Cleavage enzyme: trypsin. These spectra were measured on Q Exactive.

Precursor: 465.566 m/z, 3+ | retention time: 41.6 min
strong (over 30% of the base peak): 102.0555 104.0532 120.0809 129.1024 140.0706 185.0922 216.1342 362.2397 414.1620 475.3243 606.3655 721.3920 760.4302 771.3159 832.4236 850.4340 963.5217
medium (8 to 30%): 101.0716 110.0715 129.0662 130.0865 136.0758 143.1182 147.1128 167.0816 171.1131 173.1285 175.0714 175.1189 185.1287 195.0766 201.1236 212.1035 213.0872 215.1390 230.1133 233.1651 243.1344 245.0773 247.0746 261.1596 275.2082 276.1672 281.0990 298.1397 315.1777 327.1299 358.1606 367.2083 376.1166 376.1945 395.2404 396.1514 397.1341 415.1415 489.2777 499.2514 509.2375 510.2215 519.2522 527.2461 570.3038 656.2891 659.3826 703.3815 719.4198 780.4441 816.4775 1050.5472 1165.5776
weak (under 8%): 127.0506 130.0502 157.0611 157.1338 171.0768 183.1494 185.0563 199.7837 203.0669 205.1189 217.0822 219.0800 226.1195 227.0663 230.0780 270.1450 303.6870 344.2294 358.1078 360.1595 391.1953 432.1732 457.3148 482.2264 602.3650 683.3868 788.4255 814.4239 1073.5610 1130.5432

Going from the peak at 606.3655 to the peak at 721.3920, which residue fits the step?
The distance between the peaks is 115.0265, which fits the residue mass of aspartate (D), 115.0269.

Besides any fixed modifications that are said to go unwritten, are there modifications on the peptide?
Yes, record deamidation on N3.

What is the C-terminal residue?
K (lysine).

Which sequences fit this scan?
QTN(deam)SIEDMISKK (98%)

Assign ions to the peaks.
y_1+: 147.1128
y_2+: 275.2082
y_3+: 362.2397
y_4+: 475.3243
y_5+: 606.3655
y_5++: 303.6870
y_6+: 721.3920
y_7+: 850.4340
y_8+: 963.5217
y_9+: 1050.5472
y_10+: 1165.5776
b_2+: 230.1133
b_4+: 432.1732
y_1-H2O+: 129.1024
y_1-NH3+: 130.0865
y_3-H2O+: 344.2294
y_4-H2O+: 457.3148
y_6-H2O+: 703.3815
y_7-H2O+: 832.4236
b_2-H2O+: 212.1035
b_2-NH3+: 213.0872
b_3-H2O+: 327.1299
b_4-H2O+: 414.1620
b_4-NH3+: 415.1415
b_5-H2O+: 527.2461
b_6-H2O+: 656.2891
b_7-H2O+: 771.3159
a_1+: 101.0716
int SI-CO: 173.1285
int N(deam)S-CO: 175.0714
int N(deam)S-H2O: 185.0563
int SI: 201.1236
int N(deam)S: 203.0669
int IE-CO: 215.1390
int SK: 216.1342
int TN(deam): 217.0822
int DM-CO: 219.0800
int ED-H2O: 227.0663
int IE: 243.1344
int ED: 245.0773
int DM: 247.0746
int EDM-H2O: 358.1078
int IED: 358.1606
int DMI: 360.1595
int EDM: 376.1166
immonium E: 102.0555
immonium M: 104.0532

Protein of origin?
D-ribose ABC transporter substrate-binding protein (FUT82_10675, A0AAE6M819, Treponema phagedenis), residues 74 to 85; the same sequence is also encoded elsewhere (other genes: 1).